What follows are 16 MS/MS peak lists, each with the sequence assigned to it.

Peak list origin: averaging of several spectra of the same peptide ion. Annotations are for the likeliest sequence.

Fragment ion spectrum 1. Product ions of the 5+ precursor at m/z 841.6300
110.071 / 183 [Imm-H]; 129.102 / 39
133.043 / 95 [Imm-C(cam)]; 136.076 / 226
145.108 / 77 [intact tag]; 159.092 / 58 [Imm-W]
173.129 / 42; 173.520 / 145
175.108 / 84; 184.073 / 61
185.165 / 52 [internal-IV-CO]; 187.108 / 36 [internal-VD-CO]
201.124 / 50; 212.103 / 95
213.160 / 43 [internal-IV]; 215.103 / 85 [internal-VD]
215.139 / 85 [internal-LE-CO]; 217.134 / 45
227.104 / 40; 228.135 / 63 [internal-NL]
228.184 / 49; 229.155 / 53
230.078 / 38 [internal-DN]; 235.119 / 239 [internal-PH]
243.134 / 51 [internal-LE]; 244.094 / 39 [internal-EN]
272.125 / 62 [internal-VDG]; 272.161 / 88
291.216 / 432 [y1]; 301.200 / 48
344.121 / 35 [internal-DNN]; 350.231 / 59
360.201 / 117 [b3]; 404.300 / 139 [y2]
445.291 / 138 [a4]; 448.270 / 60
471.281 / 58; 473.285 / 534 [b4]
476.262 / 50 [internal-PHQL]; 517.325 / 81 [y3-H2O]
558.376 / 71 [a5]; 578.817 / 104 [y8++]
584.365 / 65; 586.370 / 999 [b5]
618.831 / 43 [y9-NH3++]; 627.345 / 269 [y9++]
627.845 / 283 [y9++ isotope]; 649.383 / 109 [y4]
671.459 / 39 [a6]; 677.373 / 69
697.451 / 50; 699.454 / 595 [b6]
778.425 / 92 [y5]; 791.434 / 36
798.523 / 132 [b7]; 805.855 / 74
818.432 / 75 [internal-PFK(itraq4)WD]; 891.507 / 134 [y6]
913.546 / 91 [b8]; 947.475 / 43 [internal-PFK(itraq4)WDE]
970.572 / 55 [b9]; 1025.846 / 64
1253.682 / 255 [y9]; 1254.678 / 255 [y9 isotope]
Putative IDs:
- (itraq4)-TGGILIVDGC(cam)PFK(itraq4)WDEGDFDNNLVPHQLENMIK(itraq4) (90%)

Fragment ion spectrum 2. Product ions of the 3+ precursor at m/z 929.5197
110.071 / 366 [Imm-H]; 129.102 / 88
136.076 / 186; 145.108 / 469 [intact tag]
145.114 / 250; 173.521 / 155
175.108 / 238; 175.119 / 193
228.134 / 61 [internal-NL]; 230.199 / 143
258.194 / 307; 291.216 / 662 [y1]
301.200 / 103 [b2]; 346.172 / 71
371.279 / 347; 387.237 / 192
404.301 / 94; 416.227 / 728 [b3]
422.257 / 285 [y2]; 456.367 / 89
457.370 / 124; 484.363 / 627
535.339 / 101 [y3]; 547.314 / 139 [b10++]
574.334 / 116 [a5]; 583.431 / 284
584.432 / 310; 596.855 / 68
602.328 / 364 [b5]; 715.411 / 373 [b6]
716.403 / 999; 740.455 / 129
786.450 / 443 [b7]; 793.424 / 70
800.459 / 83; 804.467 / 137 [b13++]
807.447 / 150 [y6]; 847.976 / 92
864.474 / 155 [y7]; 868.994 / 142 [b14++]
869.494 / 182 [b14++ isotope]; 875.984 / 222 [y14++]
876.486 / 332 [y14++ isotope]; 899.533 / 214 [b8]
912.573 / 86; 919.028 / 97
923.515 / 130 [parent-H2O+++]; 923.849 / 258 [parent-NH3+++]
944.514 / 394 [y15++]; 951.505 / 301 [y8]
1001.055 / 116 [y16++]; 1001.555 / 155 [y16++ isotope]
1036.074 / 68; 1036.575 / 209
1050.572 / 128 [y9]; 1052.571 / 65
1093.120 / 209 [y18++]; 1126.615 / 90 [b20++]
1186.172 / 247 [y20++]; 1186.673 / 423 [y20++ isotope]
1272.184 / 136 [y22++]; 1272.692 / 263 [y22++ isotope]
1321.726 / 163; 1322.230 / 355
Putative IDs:
- (itraq4)-VGDSVIAIHGIK(itraq4)EEVSGGTNLMK(itraq4) (99%)

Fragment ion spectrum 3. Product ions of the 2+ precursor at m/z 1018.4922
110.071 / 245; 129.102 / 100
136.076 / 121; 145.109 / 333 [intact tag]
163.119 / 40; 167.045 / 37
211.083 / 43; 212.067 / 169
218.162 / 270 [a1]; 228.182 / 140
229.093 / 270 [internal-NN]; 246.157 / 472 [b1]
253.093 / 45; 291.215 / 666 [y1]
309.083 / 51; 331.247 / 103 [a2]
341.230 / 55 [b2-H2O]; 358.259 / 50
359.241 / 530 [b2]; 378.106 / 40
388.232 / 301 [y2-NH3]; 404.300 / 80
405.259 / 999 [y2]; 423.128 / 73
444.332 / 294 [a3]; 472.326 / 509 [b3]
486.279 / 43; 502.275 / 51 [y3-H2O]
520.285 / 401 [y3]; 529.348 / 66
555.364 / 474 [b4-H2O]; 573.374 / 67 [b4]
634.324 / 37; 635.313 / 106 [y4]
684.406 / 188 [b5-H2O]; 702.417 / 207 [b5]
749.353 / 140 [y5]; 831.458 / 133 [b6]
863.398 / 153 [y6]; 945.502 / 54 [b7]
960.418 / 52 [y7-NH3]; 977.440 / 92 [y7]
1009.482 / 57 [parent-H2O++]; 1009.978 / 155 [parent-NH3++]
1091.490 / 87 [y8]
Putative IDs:
- (itraq4)-TILTEENNNNNDDNK(itraq4) (99%)

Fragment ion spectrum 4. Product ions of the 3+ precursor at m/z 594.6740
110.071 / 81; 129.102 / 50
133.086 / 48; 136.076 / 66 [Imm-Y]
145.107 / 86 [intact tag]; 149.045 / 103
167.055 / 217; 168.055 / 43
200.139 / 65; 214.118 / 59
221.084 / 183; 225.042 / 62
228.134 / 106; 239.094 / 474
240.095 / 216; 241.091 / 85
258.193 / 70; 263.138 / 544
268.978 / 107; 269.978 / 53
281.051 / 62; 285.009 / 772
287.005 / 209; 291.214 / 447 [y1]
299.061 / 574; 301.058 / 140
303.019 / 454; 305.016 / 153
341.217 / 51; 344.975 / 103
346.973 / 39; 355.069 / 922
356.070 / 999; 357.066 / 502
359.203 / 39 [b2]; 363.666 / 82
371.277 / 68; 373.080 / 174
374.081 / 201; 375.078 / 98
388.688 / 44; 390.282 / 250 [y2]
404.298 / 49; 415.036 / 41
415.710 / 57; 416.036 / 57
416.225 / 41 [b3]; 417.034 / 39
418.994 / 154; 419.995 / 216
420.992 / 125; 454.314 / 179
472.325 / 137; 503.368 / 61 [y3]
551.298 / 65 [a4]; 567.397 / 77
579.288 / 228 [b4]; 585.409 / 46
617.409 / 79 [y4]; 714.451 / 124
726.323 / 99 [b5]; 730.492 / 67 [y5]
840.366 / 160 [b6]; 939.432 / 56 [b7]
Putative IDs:
- (itraq4)-VDGYM(ox)NVILNIVK(itraq4) (90%)

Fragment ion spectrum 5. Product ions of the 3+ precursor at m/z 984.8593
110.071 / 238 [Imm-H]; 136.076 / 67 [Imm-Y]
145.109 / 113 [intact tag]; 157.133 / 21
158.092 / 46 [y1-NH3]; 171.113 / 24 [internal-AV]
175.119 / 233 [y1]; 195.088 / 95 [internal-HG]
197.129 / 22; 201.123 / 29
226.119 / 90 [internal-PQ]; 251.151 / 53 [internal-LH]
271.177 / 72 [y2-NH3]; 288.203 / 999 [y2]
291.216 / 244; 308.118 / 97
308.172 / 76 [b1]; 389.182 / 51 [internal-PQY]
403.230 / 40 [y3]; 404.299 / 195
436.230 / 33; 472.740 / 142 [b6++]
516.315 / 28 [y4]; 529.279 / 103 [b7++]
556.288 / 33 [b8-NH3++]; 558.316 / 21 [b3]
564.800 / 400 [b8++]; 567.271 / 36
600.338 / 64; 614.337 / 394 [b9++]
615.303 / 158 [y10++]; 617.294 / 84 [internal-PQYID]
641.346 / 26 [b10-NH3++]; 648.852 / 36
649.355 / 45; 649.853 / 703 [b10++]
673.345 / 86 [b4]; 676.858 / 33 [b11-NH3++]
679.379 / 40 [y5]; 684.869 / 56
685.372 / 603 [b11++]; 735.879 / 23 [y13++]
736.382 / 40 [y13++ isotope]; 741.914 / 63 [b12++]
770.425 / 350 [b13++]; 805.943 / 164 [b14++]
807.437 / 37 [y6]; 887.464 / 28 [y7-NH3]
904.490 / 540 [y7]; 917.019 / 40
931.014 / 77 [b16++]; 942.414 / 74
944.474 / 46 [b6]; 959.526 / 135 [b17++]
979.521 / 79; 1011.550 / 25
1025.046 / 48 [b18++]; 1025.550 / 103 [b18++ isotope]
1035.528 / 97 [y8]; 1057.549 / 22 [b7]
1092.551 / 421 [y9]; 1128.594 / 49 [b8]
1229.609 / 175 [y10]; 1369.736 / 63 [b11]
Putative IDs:
- (itraq4)-YLHDRDIAVAAIGALHGMPQYIDLR (99%)

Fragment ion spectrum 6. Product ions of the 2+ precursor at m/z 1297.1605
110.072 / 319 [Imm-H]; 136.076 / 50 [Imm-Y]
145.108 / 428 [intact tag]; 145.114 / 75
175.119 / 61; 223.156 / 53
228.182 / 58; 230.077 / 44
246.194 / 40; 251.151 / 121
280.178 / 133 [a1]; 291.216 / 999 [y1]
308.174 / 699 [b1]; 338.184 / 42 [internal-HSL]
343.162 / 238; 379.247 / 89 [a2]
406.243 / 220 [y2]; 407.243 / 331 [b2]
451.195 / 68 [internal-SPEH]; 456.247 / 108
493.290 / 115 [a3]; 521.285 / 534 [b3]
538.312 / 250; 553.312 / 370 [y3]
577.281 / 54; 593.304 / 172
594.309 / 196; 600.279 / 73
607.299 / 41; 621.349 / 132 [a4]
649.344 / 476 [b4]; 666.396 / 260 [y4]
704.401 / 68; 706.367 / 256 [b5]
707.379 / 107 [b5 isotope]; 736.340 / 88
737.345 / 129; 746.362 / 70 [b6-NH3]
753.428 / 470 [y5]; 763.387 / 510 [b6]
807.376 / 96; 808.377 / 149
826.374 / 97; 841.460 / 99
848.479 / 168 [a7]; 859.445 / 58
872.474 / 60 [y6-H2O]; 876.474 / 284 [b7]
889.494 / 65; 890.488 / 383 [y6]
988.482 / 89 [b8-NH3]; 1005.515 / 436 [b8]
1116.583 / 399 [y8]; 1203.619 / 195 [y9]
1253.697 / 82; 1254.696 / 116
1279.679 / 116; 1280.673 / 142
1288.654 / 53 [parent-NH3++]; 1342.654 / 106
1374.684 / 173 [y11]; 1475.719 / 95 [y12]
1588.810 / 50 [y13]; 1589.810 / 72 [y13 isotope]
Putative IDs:
- (itraq4)-YVNQGGLELTGNSPEHSLFDK(itraq4) (99%)

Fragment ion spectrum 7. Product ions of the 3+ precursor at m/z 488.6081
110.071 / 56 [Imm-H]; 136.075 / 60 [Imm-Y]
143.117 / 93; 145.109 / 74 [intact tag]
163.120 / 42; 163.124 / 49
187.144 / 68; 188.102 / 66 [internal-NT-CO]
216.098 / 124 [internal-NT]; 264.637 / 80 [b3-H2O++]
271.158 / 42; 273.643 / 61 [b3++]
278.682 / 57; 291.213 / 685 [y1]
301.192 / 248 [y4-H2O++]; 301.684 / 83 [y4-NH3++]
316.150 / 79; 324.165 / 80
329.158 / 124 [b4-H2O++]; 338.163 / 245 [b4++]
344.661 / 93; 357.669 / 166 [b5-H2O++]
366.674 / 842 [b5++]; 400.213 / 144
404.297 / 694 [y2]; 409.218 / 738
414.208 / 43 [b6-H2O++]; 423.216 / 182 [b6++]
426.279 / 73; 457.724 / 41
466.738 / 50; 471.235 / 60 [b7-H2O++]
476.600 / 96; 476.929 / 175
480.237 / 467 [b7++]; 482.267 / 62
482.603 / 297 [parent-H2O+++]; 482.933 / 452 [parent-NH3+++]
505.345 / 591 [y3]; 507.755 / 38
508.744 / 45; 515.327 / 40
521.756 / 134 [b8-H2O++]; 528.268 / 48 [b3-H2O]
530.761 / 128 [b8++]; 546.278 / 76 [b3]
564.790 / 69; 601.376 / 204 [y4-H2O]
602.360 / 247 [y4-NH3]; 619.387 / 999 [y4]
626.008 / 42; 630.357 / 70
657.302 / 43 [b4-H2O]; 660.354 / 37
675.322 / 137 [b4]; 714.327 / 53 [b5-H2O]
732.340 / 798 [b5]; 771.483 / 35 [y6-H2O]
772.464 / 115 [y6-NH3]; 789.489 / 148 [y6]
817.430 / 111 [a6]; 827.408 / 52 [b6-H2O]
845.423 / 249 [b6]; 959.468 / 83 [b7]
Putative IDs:
- (itraq4)-YHTEGINTLK(itraq4) (98%)

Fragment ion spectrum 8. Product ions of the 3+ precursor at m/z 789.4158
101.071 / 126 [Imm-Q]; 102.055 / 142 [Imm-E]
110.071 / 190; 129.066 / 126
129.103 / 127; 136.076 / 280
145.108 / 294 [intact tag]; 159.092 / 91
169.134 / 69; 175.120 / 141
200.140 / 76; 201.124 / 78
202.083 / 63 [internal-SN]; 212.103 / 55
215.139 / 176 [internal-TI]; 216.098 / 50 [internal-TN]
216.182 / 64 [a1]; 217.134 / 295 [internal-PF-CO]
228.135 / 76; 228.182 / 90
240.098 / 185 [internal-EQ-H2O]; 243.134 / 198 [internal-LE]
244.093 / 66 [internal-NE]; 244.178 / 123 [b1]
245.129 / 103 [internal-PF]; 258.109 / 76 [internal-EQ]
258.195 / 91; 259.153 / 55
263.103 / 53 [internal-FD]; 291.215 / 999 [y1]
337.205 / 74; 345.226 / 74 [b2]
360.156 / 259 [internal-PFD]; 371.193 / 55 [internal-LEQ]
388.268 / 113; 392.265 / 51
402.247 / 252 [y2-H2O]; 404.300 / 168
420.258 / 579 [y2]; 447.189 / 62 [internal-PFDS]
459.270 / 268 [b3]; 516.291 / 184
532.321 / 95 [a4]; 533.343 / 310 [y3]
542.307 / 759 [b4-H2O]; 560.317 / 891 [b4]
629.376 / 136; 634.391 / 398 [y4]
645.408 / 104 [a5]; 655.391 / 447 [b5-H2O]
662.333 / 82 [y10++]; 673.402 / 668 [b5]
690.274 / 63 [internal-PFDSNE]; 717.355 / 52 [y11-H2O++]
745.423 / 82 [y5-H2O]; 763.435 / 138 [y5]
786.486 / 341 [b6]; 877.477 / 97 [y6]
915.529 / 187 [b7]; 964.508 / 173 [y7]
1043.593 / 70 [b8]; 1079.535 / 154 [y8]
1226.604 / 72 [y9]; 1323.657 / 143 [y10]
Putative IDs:
- (itraq4)-VTNTILEQPFDSNETIEK(itraq4) (99%)

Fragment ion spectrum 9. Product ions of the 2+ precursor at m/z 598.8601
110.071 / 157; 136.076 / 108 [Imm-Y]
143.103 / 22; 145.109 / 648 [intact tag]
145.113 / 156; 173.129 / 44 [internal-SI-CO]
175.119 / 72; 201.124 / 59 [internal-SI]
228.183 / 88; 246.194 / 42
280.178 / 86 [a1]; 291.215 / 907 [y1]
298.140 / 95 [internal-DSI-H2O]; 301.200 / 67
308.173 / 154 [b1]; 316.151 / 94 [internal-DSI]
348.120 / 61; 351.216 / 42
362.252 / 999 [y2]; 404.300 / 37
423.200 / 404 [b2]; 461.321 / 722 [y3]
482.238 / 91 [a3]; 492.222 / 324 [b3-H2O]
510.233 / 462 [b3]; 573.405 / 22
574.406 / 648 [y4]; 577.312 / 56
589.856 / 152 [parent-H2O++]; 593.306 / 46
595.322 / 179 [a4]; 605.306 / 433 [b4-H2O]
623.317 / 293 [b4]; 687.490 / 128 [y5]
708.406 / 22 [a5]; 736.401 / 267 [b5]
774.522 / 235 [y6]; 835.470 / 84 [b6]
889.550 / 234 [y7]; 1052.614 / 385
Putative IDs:
- (itraq4)-YDSIIVAK(itraq4) (99%)

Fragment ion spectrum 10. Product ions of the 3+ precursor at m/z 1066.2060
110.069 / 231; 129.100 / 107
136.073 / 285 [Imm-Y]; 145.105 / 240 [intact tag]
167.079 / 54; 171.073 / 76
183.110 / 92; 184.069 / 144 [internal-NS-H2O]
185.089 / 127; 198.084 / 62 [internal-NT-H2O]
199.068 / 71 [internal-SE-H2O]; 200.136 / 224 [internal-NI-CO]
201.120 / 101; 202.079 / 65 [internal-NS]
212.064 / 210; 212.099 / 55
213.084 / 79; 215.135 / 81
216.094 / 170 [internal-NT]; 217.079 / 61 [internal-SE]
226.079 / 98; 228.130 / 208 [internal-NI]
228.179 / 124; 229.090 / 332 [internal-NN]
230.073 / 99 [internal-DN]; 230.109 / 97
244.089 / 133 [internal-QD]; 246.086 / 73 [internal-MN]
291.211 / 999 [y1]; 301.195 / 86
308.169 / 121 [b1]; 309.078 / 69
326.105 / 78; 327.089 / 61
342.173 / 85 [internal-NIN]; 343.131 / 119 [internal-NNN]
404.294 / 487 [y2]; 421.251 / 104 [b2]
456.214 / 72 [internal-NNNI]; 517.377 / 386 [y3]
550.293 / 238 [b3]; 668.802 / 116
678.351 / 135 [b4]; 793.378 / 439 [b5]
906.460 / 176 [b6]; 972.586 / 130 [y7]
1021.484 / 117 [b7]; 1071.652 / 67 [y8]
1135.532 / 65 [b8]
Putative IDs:
- (itraq4)-YIEQDIDNNSMNINTSEVNNNIIIK(itraq4) (99%)

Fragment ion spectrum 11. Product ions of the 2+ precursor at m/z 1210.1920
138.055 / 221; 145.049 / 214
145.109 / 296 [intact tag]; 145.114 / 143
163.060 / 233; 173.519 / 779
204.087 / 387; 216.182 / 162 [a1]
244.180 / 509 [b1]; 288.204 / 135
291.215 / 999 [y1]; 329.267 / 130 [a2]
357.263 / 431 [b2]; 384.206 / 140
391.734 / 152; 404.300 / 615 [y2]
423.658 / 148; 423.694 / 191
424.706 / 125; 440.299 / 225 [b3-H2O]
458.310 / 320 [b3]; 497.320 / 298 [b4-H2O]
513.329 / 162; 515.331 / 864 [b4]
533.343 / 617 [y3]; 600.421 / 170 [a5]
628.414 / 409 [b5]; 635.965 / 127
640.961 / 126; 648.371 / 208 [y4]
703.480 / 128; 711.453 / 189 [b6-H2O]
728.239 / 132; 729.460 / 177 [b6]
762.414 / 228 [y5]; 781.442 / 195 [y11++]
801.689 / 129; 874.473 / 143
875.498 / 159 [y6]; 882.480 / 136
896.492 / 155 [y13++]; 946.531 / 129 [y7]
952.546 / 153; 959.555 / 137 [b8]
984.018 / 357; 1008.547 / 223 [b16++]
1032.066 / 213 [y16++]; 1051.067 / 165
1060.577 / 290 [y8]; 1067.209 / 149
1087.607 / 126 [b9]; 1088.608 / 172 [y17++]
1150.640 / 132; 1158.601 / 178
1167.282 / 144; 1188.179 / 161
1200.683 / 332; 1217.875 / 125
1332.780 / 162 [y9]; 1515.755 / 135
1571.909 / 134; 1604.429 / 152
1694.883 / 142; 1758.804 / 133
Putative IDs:
- (itraq4)-VITGLTETQK(itraq4)NALNDEIK(itraq4) (99%)

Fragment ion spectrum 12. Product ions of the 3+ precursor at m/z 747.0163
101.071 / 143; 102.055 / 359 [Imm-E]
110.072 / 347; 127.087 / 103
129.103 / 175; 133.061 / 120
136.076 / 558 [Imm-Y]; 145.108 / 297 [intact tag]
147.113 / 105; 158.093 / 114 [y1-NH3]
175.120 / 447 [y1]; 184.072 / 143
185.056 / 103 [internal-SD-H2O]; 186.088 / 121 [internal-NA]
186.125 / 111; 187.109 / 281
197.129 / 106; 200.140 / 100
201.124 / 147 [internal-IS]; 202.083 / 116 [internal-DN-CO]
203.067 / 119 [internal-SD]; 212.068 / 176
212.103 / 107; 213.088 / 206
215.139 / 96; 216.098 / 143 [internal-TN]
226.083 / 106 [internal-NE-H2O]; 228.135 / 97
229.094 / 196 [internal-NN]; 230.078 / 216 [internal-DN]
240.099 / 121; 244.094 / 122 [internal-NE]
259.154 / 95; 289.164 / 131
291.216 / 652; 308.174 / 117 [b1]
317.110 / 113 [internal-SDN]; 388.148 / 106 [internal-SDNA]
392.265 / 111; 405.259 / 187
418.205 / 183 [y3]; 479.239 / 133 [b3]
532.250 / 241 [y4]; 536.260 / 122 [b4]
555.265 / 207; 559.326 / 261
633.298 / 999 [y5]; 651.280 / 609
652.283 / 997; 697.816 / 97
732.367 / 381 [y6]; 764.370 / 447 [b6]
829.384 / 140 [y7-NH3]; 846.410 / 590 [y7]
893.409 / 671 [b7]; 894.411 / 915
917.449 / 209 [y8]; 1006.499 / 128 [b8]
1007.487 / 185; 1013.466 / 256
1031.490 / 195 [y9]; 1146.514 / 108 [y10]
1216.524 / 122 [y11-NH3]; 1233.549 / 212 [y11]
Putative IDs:
- (itraq4)-YGNGDIEISDNANVTNNER (99%)

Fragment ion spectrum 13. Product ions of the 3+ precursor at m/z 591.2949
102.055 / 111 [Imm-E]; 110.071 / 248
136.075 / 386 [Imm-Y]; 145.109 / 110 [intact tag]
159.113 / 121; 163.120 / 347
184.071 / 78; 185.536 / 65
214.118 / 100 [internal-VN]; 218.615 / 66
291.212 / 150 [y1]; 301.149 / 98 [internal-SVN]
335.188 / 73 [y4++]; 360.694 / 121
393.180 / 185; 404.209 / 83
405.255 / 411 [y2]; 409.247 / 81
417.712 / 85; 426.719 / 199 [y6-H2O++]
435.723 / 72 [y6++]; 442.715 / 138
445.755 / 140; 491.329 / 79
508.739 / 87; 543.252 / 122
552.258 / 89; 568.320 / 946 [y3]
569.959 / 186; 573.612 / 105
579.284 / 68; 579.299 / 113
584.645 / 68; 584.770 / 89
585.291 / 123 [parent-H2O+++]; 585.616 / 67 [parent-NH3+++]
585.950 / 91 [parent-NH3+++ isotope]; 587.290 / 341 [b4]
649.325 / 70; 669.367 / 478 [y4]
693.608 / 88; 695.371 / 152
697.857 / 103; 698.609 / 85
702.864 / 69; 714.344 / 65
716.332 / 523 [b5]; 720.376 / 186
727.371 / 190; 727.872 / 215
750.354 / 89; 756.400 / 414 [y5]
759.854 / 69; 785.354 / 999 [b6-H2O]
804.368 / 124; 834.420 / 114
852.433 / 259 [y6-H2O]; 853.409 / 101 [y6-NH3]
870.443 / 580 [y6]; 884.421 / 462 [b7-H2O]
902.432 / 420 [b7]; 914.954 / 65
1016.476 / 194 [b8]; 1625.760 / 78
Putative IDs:
- (itraq4)-VNNDESVNSTYNK(itraq4) (99%)

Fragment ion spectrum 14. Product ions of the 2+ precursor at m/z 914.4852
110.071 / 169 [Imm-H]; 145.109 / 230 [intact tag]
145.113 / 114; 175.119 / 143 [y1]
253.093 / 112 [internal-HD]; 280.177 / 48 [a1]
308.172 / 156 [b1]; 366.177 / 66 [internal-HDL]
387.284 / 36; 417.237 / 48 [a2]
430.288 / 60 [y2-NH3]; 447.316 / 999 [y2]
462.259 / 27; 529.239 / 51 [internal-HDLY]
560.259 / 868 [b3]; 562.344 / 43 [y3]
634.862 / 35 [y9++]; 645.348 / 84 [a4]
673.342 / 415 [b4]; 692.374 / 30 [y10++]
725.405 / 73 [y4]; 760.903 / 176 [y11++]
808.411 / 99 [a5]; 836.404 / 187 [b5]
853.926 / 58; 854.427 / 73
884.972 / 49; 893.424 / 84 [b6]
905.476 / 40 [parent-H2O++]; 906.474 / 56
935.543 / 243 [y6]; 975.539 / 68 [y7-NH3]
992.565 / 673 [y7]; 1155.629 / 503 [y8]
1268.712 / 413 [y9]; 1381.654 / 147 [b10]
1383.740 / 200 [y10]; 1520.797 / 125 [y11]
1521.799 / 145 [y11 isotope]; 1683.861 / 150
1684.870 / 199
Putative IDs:
- (itraq4)-YHDLYGPIYDK(itraq4)R (99%)

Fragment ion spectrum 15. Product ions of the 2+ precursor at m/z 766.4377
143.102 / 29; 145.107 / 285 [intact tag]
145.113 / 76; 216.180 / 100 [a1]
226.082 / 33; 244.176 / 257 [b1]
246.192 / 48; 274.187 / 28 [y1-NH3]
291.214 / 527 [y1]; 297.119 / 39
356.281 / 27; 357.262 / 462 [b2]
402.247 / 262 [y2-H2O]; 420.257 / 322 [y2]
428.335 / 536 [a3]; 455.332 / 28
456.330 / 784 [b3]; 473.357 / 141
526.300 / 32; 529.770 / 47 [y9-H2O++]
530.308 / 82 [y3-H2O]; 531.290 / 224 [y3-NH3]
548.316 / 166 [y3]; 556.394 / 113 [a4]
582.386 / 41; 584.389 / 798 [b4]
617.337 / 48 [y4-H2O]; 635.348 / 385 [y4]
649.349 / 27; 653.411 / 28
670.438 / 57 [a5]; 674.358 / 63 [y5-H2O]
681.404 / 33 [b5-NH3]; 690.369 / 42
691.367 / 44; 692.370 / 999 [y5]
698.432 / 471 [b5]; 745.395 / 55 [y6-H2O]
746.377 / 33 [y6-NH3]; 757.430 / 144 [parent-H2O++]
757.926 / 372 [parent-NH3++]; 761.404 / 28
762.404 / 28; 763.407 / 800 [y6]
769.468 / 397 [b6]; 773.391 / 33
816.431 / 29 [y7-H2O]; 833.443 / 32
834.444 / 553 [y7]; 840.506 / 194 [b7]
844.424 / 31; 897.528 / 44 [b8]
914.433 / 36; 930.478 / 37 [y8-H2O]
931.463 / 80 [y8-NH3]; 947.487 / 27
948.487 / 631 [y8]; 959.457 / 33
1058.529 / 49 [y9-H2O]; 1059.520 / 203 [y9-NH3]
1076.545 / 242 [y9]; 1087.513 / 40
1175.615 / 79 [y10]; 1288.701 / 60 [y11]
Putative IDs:
- (itraq4)-VLVQNAAGSQEK(itraq4) (99%)

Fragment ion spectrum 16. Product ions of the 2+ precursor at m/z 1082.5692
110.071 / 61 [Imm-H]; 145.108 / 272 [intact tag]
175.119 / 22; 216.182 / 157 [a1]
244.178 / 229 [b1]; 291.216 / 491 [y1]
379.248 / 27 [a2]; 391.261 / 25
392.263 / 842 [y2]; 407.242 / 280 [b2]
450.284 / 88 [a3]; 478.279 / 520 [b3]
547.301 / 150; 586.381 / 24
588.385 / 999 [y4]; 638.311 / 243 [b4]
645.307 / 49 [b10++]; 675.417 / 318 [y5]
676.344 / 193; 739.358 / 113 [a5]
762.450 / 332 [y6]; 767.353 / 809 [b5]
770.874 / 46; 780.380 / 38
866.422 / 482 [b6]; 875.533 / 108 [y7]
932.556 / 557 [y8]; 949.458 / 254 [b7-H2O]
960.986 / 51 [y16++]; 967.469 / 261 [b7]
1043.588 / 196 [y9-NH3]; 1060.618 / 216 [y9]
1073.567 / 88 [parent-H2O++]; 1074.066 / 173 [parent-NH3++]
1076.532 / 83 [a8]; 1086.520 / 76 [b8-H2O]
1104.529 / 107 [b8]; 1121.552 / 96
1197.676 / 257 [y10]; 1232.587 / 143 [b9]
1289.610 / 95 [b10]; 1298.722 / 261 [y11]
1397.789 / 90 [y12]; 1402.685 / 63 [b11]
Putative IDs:
- (itraq4)-VYAC(cam)EVTHQGLSSPVTK(itraq4) (99%)

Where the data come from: The biological source of the sample is Plasmodium falciparum. Fragmentation by HCD.